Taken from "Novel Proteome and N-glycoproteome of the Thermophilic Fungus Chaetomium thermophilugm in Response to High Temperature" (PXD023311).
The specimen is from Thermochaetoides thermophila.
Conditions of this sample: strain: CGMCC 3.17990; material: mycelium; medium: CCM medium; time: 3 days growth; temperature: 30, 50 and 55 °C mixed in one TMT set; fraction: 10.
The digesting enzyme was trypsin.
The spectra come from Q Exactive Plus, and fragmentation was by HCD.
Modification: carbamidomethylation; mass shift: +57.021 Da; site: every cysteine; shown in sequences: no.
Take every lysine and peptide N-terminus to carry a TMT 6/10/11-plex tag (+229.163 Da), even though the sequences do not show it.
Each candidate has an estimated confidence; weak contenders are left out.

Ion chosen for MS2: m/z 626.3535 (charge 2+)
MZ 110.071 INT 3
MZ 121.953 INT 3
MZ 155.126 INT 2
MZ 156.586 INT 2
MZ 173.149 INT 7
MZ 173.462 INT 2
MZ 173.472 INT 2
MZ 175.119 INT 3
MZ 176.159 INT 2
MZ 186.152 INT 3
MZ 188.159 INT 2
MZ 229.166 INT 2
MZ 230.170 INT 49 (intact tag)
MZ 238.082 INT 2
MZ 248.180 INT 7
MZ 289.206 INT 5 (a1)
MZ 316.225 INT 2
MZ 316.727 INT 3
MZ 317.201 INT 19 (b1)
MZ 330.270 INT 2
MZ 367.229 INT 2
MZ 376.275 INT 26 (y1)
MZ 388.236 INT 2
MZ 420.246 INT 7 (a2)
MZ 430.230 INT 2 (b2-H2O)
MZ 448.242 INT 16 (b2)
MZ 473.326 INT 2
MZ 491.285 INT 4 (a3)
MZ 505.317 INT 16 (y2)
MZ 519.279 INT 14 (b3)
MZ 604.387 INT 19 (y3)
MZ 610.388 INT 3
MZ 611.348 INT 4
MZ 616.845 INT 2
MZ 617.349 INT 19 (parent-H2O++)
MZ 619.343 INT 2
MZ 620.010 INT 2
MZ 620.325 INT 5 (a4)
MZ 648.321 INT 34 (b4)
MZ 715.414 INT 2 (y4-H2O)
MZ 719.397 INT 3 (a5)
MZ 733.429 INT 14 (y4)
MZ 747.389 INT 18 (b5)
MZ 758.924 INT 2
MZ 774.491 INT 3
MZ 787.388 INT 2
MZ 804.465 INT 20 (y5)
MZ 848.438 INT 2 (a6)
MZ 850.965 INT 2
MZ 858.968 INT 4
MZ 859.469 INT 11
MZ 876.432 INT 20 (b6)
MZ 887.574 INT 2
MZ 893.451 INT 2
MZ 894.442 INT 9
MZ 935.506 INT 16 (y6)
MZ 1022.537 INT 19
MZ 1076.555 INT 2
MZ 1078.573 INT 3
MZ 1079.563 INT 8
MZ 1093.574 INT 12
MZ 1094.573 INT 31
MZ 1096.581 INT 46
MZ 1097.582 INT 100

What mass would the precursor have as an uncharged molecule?
Using (m/z − 1.00728) × 2, the mass is 1250.692 Da.

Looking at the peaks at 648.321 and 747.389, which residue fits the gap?
The residue matching the gap of 99.068 is valine (V), residue mass 99.068.

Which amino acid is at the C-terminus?
Residue: lysine (K).

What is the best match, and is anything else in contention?
SMAEVEK
Confidence: 0.99
Competing matches: n/a

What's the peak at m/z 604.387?
m/z 604.387 is y3: the last 3 residues (VEK), charge 1+.

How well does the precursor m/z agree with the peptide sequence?
Theoretical m/z 626.3546; mass error -1.7 ppm.

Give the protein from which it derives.
ATP-dependent RNA helicase DBP2 (DBP2, G0SFM2, Chaetomium thermophilum), residues 104 to 110.